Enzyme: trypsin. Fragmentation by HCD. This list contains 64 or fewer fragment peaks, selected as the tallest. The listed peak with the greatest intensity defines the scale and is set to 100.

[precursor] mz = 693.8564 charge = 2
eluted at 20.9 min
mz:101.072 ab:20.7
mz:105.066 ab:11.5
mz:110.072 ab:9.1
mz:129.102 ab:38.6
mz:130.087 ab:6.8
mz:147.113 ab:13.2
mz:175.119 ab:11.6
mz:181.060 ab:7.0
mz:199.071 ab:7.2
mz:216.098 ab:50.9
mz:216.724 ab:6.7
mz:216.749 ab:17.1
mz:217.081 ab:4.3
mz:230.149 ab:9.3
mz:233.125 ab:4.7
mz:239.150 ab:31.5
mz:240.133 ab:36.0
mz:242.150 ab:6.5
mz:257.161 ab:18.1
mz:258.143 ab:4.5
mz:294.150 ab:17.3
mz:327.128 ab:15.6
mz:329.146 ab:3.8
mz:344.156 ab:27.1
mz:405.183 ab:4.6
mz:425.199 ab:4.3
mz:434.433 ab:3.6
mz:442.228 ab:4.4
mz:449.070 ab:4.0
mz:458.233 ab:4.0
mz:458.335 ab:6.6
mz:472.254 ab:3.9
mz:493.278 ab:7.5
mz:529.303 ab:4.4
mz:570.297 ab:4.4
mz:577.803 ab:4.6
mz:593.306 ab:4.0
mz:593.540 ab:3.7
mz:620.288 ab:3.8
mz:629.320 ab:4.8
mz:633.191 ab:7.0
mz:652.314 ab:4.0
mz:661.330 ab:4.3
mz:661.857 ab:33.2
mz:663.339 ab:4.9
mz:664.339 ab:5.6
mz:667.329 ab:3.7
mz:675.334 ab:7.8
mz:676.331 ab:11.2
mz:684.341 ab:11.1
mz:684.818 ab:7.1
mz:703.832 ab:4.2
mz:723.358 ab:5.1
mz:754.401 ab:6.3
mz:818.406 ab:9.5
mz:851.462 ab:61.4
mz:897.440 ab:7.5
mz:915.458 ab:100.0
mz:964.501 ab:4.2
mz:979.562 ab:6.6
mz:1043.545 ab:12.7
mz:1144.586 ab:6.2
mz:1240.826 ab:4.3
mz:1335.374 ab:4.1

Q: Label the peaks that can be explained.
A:
mz,ion
147.113,y1 +K
294.150,y2 +M[Oxidation]
818.406,y7
915.458,y8 +P
458.233,y8^2+
1043.545,y9 +K
216.098,b2 +SQ
344.156,b3 +Q
472.254,b4 +K
129.102,y1-18
130.087,y1-17
230.149,y2-64
405.183,y3-18
851.462,y8-64
979.562,y9-64
577.803,y10-17^2+
199.071,b2-17
327.128,b3-17
661.857,parent-64^2+
493.278,PPQGI internal
101.072,imm(Q)

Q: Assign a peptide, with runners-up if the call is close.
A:
1. SQQKPPQGIEM[Oxidation]K: near certain